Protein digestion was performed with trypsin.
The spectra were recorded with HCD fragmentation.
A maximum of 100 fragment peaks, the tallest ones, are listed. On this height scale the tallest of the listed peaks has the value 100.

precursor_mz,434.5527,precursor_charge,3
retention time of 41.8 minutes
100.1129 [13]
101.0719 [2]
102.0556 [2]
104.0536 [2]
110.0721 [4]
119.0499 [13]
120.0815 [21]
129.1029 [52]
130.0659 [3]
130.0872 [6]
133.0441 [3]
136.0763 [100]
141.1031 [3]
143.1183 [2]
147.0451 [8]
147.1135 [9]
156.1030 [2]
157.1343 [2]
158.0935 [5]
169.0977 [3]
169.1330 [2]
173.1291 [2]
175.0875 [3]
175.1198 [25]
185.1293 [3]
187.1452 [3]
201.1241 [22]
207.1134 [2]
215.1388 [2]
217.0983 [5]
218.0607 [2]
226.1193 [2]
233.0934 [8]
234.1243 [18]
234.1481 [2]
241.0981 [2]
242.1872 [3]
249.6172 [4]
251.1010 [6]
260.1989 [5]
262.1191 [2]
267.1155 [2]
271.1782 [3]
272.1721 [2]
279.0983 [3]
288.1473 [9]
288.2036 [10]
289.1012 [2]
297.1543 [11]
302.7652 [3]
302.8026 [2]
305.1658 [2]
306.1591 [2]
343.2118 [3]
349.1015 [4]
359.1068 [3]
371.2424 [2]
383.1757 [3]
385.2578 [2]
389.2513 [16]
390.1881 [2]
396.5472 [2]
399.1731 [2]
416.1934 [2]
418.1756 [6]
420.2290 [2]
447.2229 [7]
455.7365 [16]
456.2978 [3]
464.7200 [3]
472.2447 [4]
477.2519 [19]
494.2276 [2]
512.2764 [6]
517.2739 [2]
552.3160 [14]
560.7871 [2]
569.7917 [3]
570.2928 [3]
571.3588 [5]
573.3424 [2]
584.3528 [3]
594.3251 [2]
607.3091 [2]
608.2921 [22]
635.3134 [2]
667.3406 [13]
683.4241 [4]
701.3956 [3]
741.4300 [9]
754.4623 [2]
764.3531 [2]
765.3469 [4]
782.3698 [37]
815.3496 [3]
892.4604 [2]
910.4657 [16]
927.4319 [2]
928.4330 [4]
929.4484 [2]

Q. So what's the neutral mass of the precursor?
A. 1300.636 Da, the result of (m/z minus 1.00728) times 3.

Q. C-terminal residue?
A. It is arginine (R).

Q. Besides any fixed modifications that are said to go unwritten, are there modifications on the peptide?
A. Negative.

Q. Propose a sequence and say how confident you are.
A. YDIKDDYTLR
Estimated confidence: very strong, 99%

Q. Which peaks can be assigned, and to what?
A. imm. Y at 136.0763 | y1-NH3 at 158.0935 | y1 at 175.1198 | int. TL-CO at 187.1452 | int. TL at 215.1388 | int. IK at 242.1872 | a2 at 251.1010 | y2-NH3 at 271.1782 | b2 at 279.0983 | y2 at 288.2036 | y3-H2O at 371.2424 | y6-NH3^2 at 383.1757 | y3 at 389.2513 | y7-NH3^2 at 447.2229 | y7^2 at 455.7365 | int. DIKD at 472.2447 | y8^2 at 512.2764 | y4 at 552.3160 | y9-H2O^2 at 560.7871 | y9^2 at 569.7917 | y9^2+i at 570.2928 | y5 at 667.3406 | y6-H2O at 764.3531 | y6-NH3 at 765.3469 | y6 at 782.3698 | y7-H2O at 892.4604 | y7 at 910.4657

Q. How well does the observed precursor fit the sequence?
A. The m/z calculates to 434.5506, so the error is +4.9 ppm.